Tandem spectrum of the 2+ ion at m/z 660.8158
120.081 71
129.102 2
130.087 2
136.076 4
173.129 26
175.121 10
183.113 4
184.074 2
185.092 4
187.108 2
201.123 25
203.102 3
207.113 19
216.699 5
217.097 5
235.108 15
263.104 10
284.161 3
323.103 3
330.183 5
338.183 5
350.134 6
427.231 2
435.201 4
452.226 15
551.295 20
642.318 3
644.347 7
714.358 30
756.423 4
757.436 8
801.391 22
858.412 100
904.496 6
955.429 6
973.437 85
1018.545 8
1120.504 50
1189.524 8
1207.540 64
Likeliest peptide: ISFDGSYVNYR (prob. 0.99)
PTMs: none; Share of listed intensity explained: 90%; Neutral mass: 1319.617 Da
Annotation:
120.081 → immonium F
136.076 → immonium Y
173.129 → a2
175.121 → y1
183.113 → b2-H2O
201.123 → b2
207.113 → int. SF-CO
217.097 → int. SF-H2O
235.108 → int. SF
263.104 → int. FD
330.183 → b3-H2O
338.183 → y2
350.134 → int. SFD
435.201 → y3-NH3
452.226 → y3
551.295 → y4
714.358 → y5
801.391 → y6
858.412 → y7
955.429 → y8-H2O
973.437 → y8
1120.504 → y9
1189.524 → y10-H2O
1207.540 → y10

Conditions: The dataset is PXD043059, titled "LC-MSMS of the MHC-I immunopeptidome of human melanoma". The sample was obtained from Homo sapiens. Experimental condition: extract: MHC class I immunoprecipitated peptides. The analysis was done without digesting the sample with a protease. The experiment used orbitrap as its mass spectrometer.